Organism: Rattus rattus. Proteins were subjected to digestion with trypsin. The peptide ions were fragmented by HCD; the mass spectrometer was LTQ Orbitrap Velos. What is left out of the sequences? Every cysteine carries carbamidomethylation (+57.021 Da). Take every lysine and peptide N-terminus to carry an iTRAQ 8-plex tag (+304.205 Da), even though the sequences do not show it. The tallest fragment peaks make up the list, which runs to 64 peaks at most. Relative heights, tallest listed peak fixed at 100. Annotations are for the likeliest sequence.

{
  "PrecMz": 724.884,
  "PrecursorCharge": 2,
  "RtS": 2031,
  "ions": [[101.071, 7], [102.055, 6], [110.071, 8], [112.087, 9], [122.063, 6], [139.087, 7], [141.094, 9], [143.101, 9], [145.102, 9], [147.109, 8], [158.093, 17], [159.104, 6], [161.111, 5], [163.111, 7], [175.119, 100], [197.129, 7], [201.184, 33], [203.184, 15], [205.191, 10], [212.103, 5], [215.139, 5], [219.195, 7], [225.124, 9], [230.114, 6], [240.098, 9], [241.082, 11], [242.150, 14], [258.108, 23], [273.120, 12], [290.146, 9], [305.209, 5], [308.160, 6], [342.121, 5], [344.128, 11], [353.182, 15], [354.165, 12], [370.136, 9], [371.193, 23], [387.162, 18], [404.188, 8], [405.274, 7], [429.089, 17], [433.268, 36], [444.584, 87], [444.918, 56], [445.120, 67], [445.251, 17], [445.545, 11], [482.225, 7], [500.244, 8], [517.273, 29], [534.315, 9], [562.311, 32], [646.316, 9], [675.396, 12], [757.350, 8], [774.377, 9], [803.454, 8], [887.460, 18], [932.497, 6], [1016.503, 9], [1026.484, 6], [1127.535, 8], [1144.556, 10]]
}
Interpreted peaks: 175.119 -> y1, 290.146 -> y2, 404.188 -> y3, 517.273 -> y4, 646.316 -> y5, 774.377 -> y6, 887.460 -> y7, 1016.503 -> y8, 433.268 -> b1, 562.311 -> b2, 675.396 -> b3, 803.454 -> b4, 932.497 -> b5, 158.093 -> y1-NH3, 273.120 -> y2-NH3, 387.162 -> y3-NH3, 500.244 -> y4-NH3, 757.350 -> y6-NH3, 405.274 -> a1, 534.315 -> a2, 353.182 -> internal ELQ-H2O, 371.193 -> internal ELQ, 101.071 -> Q immonium, 102.055 -> E immonium, 112.087 -> R-NH3 immonium, 305.209 -> tag ion
ID: QELQELNDR - high
Theoretical neutral mass: 1447.7574 Da
Share of listed intensity explained: 43%
Backbone bonds with an ion: 8 of 8
Stretches of unproven order: none